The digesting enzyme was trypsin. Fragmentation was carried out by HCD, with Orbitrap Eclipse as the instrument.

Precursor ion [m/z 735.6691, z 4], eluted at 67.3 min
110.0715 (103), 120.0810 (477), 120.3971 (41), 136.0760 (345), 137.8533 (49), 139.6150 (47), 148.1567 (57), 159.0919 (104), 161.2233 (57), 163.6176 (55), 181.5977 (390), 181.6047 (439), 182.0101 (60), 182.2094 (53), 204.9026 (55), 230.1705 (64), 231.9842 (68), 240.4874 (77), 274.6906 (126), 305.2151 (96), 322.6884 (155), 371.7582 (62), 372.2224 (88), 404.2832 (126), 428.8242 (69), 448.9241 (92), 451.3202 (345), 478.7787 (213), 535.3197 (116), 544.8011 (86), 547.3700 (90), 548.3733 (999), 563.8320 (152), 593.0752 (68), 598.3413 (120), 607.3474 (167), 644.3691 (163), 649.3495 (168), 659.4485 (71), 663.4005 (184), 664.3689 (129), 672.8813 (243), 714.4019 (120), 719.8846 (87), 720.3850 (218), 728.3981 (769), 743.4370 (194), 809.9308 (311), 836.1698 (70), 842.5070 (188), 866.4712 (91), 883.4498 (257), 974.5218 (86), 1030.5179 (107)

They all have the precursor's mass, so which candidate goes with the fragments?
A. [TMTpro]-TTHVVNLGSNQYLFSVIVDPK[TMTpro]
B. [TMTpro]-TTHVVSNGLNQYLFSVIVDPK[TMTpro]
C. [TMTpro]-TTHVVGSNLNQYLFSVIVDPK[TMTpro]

Answer A: [TMTpro]-TTHVVNLGSNQYLFSVIVDPK[TMTpro]. Matched b and y fragment ions: 17 for A, 14 for B and 14 for C.

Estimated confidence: high, 99%
Annotated peaks:
* 548.3733 = y2
* 728.3981 = b11++
* 120.0810 = imm. F
* 451.3202 = y1
* 136.0760 = imm. Y
* 809.9308 = b12++
* 478.7787 = b6++
* 743.4370 = b4
* 842.5070 = b5
* 663.4005 = y3
* 607.3474 = b9++
* 644.3691 = b3
* 322.6884 = b3++
* 563.8320 = b8++
* 664.3689 = b10++
* 274.6906 = y2++
* 598.3413 = b9-H2O++
* 535.3197 = b7++
* 110.0715 = imm. H
* 305.2151 = intact tag
* 866.4712 = b13++
* 372.2224 = b4++
* 719.8846 = b11-NH3++
* 974.5218 = b15-H2O++